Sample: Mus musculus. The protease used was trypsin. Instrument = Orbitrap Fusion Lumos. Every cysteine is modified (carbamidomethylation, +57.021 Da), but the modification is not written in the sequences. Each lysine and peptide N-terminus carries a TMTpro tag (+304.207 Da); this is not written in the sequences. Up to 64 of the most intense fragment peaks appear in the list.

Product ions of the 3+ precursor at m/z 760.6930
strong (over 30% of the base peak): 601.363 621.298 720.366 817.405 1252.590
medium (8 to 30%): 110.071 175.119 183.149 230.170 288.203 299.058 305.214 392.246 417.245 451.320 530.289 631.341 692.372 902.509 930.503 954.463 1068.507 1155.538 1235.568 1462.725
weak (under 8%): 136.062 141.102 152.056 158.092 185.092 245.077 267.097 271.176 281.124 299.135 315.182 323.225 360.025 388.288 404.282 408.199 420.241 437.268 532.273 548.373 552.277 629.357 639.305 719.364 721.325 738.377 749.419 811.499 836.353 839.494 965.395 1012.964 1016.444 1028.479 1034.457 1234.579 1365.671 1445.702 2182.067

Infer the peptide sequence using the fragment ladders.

With m/z 760.6930 and charge 3+, the precursor has a neutral mass of 2279.057 Da.

y ions read from the C-terminal end; the starting point is water plus a proton (19.018):
y1 175.119: +156.101 = R
y2 288.203: +113.084 = L/I
y3 417.245: +129.042 = E
y4 532.273: +115.028 = D
y5 631.341: +99.068 = V
y? 817.405: +186.064 = a gap that could be W, or A + D, or E + G
y? 954.463: +137.058 = H
y? 1068.507: +114.044 = N
y? 1155.538: +87.031 = S
y? 1252.590: +97.052 = P
y? 1365.671: +113.081 = L/I
y? 1462.725: +97.054 = P
MH+ exceeds the last y ion by 817.34, corresponding to a stretch that the mass alone does not identify

b ladder, read from the N-terminal end, beginning with a proton (1.007):
b1 392.246: +391.239 = S with the terminal +304.21
b2 552.277: +160.031 = C(+57.02)
b? 1028.479: +476.202 = a stretch that the mass alone does not identify

From b 552.277, y 1462.725 and the neutral mass: 266.07 = a stretch that the mass alone does not identify

Putting the steps together: SC(266.07 Da)PLPSNH(186.064 Da)VDELR. This is not a full sequence. Each L may be isoleucine.

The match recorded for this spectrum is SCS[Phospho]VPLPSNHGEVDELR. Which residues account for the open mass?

S[Phospho]V weighs 266.067, for the gap of 266.07.
GE weighs 186.064, for the gap of 186.064.
Whole peptide: calculated 2279.058 Da, measured 2279.057.

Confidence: 0.99
Fragment annotation:
1252.590 y11
720.366 b4-98
621.298 b3-98
817.405 y7
954.463 y8
288.203 y2
175.119 y1
1155.538 y10
1235.568 y11-17
417.245 y3
1462.725 y13
305.214 intact tag
930.503 b6-98
392.246 b1
110.071 imm H
631.341 y5
1068.507 y9
1365.671 y12
552.277 b2
1028.479 b6
532.273 y4
1234.579 y11-18
158.092 y1-17
1445.702 y13-17
245.077 int DE
271.176 y2-17
185.092 int PS
299.135 int PSN
281.124 int PSN-18